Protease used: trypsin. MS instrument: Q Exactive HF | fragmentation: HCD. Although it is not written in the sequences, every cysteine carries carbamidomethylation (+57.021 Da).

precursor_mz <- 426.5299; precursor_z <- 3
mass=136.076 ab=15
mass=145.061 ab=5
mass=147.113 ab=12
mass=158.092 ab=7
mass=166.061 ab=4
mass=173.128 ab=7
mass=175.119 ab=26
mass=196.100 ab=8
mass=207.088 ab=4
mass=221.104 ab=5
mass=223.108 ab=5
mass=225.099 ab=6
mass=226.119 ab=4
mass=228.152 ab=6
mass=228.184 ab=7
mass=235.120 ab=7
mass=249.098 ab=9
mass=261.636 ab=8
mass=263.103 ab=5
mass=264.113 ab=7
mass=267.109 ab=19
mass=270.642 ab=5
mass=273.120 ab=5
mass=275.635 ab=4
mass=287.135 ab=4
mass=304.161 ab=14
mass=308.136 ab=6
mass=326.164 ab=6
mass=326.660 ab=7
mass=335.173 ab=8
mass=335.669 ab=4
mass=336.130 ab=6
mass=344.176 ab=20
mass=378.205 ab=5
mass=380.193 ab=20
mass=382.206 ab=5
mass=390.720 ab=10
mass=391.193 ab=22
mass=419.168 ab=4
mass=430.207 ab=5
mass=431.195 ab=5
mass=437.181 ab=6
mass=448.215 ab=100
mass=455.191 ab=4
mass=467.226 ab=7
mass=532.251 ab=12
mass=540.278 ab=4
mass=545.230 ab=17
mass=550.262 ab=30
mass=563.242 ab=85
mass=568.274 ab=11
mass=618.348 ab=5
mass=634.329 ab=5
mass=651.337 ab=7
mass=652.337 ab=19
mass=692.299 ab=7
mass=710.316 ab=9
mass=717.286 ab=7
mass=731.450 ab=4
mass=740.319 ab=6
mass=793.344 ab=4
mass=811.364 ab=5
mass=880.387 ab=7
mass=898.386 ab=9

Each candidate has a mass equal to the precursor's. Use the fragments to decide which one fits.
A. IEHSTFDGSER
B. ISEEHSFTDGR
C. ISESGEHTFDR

A

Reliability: near certain, 99%
Peak labels: 145.061 int. GS; 158.092 y1-17; 175.119 y1; 196.100 y3^2; 207.088 int. HS-18; 225.099 int. HS; 249.098 int. EH-18; 263.103 int. FD; 267.109 int. EH; 273.120 y5-18^2; 275.635 b5-18^2; 287.135 y2-17; 304.161 y2; 380.193 b3; 391.193 y3; 430.207 y4-18; 448.215 y4; 455.191 int. EHST; 467.226 b4; 540.278 a5; 545.230 y5-18; 550.262 b5-18; 563.242 y5; 568.274 b5; 692.299 y6-18; 710.316 y6; 793.344 y7-18; 811.364 y7; 880.387 y8-18; 898.386 y8